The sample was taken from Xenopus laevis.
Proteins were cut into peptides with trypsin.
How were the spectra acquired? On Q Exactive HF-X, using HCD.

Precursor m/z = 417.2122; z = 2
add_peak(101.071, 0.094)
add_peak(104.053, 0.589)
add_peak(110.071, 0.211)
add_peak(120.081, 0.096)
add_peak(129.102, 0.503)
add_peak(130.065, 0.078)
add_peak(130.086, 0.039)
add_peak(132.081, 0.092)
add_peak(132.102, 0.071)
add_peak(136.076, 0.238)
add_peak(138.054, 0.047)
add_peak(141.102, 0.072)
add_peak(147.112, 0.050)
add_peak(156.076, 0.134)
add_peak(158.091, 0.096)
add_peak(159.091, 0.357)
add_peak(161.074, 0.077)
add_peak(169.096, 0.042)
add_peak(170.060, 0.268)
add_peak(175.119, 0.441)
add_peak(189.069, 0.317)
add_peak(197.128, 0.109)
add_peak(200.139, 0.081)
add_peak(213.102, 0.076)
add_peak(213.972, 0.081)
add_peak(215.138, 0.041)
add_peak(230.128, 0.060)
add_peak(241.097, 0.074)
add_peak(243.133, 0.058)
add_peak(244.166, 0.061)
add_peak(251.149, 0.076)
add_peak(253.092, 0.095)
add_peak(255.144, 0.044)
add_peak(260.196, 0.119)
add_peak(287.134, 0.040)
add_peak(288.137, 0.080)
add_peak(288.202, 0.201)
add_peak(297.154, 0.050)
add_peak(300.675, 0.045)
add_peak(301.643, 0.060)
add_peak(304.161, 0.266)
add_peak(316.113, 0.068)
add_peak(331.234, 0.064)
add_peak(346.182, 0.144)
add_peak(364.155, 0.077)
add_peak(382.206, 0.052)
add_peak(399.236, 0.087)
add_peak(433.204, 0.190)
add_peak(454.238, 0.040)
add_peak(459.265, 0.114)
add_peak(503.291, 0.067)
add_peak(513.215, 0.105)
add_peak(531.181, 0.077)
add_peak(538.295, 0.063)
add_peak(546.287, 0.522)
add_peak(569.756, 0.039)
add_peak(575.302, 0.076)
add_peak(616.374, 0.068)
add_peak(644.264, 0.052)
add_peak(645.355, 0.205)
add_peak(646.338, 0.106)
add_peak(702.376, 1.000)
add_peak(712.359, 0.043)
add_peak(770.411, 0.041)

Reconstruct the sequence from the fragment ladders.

Since the precursor at m/z 417.2122 has charge 2+, its neutral mass is 832.410 Da.

The y-ion series, read from the C-terminus, with a start of 19.018 (water plus a proton):
y1 175.119: +156.101 = R
y2 304.161: +129.042 = E
y3 433.204: +129.043 = E
y4 546.287: +113.083 = L/I
y5 645.355: +99.068 = V
y6 702.376: +57.021 = G
From the end of the y ladder to the whole peptide (MH+): 131.04 = M

b series, N-terminal end first, starting from the mass of a proton (1.007):
b2 189.069: +188.062 = a gap that may be G + M, or S + T (this step gives no order)
b3 288.137: +99.068 = V

The matching sequence is MGVLEER, which has a calculated mass of 832.411 Da. The masses do not tell L from I, so that choice is not read from the ladders.

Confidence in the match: confident
Assignments:
* 702.376 = y6
* 104.053 = M immonium
* 546.287 = y4
* 175.119 = y1
* 189.069 = b2
* 304.161 = y2
* 645.355 = y5
* 433.204 = y3
* 158.091 = y1-NH3
* 288.137 = b3
* 161.074 = a2
* 243.133 = internal-LE
* 215.138 = internal-LE-CO
* 287.134 = y2-NH3